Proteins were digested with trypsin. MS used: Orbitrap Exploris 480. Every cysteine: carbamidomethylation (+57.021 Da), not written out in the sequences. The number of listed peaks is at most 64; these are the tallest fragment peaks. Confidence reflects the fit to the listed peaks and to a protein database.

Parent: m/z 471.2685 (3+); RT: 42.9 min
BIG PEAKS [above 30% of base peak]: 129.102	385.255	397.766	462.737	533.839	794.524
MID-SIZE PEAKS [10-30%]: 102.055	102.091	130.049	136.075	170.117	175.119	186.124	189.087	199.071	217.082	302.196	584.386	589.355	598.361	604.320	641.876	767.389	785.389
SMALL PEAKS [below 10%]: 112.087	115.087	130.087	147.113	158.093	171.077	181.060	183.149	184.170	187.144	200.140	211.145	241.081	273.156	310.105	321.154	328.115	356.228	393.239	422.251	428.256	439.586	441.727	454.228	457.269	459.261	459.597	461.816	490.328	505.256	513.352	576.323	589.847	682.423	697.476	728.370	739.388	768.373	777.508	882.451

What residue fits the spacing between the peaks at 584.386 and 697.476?
Spacing 113.090 -> leucine or isoleucine (L/I), residue mass 113.084.

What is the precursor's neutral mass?
1410.784 Da, obtained as 3 × (m/z − 1.00728).

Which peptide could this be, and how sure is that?
(ac)-SSESGKPIAKPIR, 99%

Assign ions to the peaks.
102.055 is a1 | 112.087 is immonium R-NH3 | 130.049 is b1 | 158.093 is y1-NH3 | 175.119 is y1 | 183.149 is internal PI-CO | 186.124 is internal GK | 189.087 is a2 | 199.071 is b2-H2O | 200.140 is internal AK | 211.145 is internal PI | 217.082 is b2 | 273.156 is internal SGK | 328.115 is b3-H2O | 356.228 is y10³⁺ | 385.255 is y3 | 397.766 is y7²⁺ | 428.256 is y12³⁺ | 461.816 is y8²⁺ | 490.328 is y9²⁺ | 513.352 is y4 | 533.839 is y10²⁺ | 584.386 is y5 | 589.355 is y11-H2O²⁺ | 589.847 is y11-NH3²⁺ | 598.361 is y11²⁺ | 641.876 is y12²⁺ | 697.476 is y6 | 794.524 is y7